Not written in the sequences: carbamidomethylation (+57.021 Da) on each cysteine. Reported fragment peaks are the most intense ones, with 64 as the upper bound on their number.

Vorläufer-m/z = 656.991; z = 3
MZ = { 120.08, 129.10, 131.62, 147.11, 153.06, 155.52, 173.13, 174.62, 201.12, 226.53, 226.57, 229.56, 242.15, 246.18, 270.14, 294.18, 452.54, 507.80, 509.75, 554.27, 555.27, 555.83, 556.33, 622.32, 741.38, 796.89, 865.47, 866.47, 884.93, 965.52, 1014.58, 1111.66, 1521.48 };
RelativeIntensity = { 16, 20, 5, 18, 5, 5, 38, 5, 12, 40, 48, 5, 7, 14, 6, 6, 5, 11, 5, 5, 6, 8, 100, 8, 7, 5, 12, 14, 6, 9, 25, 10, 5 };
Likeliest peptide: LSSAEIEQM(+15.99)VKDAEQFK, 90%
PTMs: oxidation on M9 | Monoisotopic mass: 1967.9510 Da | Explained intensity: 29% | Order not shown by the fragments: L1-S2, S3-E5, I6-D12, A13-Q15
Labelled peaks: 147.11 (y(1)); 294.18 (y(2)); 622.32 (y(5)); 741.38 (y(12)++); 884.93 (y(15)++); 201.12 (b(2)); 129.10 (y(1)-H2O); 796.89 (y(13)-H2O++); 270.14 (b(3)-H2O); 173.13 (a(2)); 120.08 (F immonium)

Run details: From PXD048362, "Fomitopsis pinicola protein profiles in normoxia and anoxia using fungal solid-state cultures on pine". The biological source of the sample is Fomitopsis pinicola. Proteolysis was carried out with trypsin. MS used: Orbitrap Exploris 480.